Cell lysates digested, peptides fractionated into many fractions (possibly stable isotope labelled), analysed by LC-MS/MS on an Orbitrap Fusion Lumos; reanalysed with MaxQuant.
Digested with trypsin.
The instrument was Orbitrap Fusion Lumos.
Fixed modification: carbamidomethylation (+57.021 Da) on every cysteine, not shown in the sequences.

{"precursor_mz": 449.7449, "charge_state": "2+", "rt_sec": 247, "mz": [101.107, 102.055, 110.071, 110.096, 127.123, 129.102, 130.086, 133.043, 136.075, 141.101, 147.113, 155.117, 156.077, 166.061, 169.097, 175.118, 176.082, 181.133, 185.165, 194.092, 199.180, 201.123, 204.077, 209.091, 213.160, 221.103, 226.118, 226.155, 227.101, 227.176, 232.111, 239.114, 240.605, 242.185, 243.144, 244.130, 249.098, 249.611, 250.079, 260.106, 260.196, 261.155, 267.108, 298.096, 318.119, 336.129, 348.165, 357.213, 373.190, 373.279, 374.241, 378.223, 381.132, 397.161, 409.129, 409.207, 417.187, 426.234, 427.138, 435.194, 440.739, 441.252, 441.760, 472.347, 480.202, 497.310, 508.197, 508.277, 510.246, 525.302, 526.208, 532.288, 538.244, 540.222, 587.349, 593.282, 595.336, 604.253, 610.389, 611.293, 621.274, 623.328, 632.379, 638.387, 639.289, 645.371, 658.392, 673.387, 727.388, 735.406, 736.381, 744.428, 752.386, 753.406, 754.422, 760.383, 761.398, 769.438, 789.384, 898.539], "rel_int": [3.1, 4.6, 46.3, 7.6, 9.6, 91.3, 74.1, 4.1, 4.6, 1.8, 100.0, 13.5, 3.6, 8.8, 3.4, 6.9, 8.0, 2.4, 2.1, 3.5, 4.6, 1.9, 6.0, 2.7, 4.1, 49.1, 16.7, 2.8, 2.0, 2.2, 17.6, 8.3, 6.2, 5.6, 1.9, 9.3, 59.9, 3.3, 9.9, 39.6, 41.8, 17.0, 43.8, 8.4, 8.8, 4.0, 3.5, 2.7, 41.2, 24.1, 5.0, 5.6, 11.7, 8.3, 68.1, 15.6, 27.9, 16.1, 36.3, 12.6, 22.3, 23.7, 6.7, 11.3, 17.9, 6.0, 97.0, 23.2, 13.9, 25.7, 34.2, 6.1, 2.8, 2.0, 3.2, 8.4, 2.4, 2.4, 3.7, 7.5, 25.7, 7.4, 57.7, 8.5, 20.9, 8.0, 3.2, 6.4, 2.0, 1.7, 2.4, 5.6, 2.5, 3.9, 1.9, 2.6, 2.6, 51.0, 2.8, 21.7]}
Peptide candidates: {"EHCVLLK": "99%"}
Chemical formula: C39H67N11O11S
Calculated mass: 897.4742 Da
Precursor error: +1.1 ppm
Matched intensity: 66%
Bond coverage: 6 of 6
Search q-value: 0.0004
Neutral mass: 897.475 Da
Order taken from the database: none
Ion assignments: 101.107 is K immonium; 102.055 is a(1); 110.071 is H immonium; 129.102 is y(1)-H2O; 130.086 is y(1)-NH3; 133.043 is C(cam) immonium; 147.113 is y(1); 185.165 is int. VL-CO; 199.180 is int. LL-CO; 213.160 is int. VL; 227.176 is int. LL; 232.111 is int. CV-CO; 239.114 is a(2); 242.185 is y(2)-H2O; 249.098 is b(2)-H2O; 260.106 is int. CV; 260.196 is y(2); 267.108 is b(2); 298.096 is int. HC; 373.190 is int. CVL; 373.279 is y(3); 409.129 is b(3)-H2O; 427.138 is b(3); 440.739 is prec-H2O²⁺; 472.347 is y(4); 508.197 is b(4)-H2O; 510.246 is int. HCVL; 526.208 is b(4); 611.293 is a(5); 621.274 is b(5)-H2O; 632.379 is y(5); 639.289 is b(5); 769.438 is y(6)